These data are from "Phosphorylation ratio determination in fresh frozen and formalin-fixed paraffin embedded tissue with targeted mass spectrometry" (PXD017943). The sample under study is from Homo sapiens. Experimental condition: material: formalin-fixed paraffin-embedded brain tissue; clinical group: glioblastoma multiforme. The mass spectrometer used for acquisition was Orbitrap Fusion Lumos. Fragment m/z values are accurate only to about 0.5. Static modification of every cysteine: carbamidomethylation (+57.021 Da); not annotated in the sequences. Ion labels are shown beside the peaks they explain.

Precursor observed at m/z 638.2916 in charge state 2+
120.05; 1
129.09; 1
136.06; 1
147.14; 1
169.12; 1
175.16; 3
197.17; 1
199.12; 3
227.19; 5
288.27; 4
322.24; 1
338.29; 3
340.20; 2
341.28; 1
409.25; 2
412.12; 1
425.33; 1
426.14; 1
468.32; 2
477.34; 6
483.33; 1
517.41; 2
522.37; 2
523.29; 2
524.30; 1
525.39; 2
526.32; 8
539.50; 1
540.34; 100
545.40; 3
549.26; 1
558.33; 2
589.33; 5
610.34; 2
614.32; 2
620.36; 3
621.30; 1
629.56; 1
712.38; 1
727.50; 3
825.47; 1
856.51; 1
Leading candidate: unassigned